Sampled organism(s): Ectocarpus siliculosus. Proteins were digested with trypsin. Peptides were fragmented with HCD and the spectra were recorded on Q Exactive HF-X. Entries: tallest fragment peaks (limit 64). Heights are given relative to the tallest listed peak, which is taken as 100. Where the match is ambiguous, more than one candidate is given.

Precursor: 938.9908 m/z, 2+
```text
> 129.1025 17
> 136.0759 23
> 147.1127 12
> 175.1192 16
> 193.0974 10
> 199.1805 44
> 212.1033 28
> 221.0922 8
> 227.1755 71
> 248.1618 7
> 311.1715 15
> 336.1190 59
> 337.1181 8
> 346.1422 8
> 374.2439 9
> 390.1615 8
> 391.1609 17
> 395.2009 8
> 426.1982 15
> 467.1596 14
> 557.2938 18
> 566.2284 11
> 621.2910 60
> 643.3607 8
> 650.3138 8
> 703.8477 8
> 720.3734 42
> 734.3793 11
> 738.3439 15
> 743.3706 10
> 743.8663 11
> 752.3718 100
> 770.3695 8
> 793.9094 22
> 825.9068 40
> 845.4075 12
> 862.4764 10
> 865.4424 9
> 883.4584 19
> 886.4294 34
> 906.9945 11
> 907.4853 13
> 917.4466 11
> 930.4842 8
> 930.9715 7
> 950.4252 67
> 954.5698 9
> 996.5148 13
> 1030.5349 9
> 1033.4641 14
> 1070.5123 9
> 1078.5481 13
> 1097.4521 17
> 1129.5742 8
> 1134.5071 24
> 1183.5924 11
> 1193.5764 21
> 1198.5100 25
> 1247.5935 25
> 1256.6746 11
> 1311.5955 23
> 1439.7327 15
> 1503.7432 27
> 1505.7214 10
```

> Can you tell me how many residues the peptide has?
Residues: 16.

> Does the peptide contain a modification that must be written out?
The answer is yes: oxidation on M14.

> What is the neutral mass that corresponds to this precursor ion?
Multiplying (m/z − 1.00728) by 2 gives a neutral mass of 1875.967 Da.

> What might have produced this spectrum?
- LLFPNVDTDKLPEM(+15.99)TK, 99%

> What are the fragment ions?
y13++ (752.3718); b2 (227.1755); y5 (621.2910); a2 (199.1805); y13-CH4SO++ (720.3734); y14++ (825.9068); int PN (212.1033); y13 (1503.7432); y14-CH4SO++ (793.9094); y10 (1193.5764); b8-NH3 (883.4584); y5-CH4SO (557.2938); y1-H2O (129.1025); int PNV (311.1715); y13-CH4SO (1439.7327); int PNVD (426.1982); y9 (1078.5481); y1 (147.1127); y6 (734.3793); b11 (1256.6746); y13-NH3++ (743.8663); prec-CH4SO++ (906.9945); y7 (862.4764); y13-H2O++ (743.3706); b3 (374.2439); y3 (395.2009); y12++ (703.8477); y10-CH4SO (1129.5742); prec-NH3++ (930.4842); y2 (248.1618)
Likely interfering peptide: GYDMVLTM(+15.99)PDSM(+15.99)SLER, charge 2, m/z 938.91; its peaks: y1 (175.1192); b2 (221.0922); b3 (336.1190); b4 (467.1596); b5 (566.2284); y6 (738.3439); y8 (950.4252); y10 (1198.5100); y11 (1311.5955)